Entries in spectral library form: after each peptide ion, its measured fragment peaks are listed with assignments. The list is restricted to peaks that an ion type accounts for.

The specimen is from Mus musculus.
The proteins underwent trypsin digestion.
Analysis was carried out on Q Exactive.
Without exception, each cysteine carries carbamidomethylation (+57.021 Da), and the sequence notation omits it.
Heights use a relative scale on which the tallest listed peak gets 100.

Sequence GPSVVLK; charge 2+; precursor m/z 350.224
101.108; 2 <imm K>,
127.087; 100 <a2>,
129.103; 38 <y1-H2O>,
130.087; 35 <y1-NH3>,
147.113; 57 <y1>,
155.082; 34 <b2>,
157.097; 4 <internal PS-CO>,
159.113; 26 <internal SV-CO>,
167.082; 5 <internal PS-H2O>,
169.097; 3 <internal SV-H2O>,
171.149; 4 <internal VV-CO>,
185.092; 7 <internal PS>,
185.165; 16 <internal VL-CO>,
187.108; 47 <internal SV>,
199.144; 7 <internal VV>,
213.160; 6 <internal VL>,
224.103; 8 <b3-H2O>,
242.114; 7 <b3>,
242.186; 7 <y2-H2O>,
243.171; 2 <y2-NH3>,
260.197; 45 <y2>,
266.150; 5 <internal PSV-H2O>,
268.166; 4 <internal SVV-H2O>,
284.161; 9 <internal PSV>,
286.177; 38 <internal SVV>,
321.713; 8 <y6++>,
323.172; 3 <b4-H2O>,
359.266; 20 <y3>,
383.229; 5 <internal PSVV>,
399.261; 3 <internal SVVL>,
422.239; 2 <b5-H2O>,
458.334; 6 <y4>,
527.356; 1 <y5-H2O>,
545.367; 25 <y5>
ID confidence: 0.99

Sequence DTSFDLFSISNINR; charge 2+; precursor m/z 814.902
120.081; 96 <imm F>,
175.119; 42 <y1>,
189.087; 35 <a2>,
199.072; 32 <b2-H2O>,
235.108; 18 <internal SF>,
286.103; 58 <b3-H2O>,
350.134; 51 <internal SFD>,
603.320; 44 <y5>,
716.405; 33 <y6>,
803.437; 100 <y7>,
950.508; 74 <y8>,
1063.588; 42 <y9>,
1178.613; 44 <y10>
ID confidence: 0.99

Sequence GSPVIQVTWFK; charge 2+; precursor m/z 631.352
117.066; 7 <a2>,
120.081; 14 <imm F>,
129.103; 15 <y1-H2O>,
130.086; 10 <y1-NH3>,
147.113; 18 <y1>,
159.092; 20 <imm W>,
169.134; 100 <internal PV-CO>,
197.129; 49 <internal PV>,
224.103; 21 <b3-H2O>,
228.134; 6 <internal QV>,
242.114; 11 <b3>,
242.150; 14 <internal IQ>,
288.135; 13 <internal TW>,
294.182; 23 <y2>,
310.212; 6 <internal PVI>,
313.187; 8 <a4>,
341.182; 7 <b4>,
341.218; 9 <internal VIQ>,
480.260; 14 <y3>,
581.309; 17 <y4>,
680.377; 14 <y5>,
791.409; 10 <y6-NH3>,
808.435; 9 <y6>,
921.520; 17 <y7>,
1020.586; 6 <y8>
ID confidence: 0.99

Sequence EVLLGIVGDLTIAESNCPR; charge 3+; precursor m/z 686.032
175.119; 12 <y1>,
201.124; 71 <a2>,
229.119; 62 <b2>,
255.145; 30 <y2-NH3>,
272.124; 23 <internal VGD>,
272.172; 27 <y2>,
284.197; 12 <internal LLG>,
342.202; 24 <b3>,
512.309; 21 <b5>,
633.278; 57 <y5>,
762.321; 49 <y6>,
833.356; 100 <y7>,
946.440; 34 <y8>,
1047.483; 21 <y9>
ID confidence: 0.99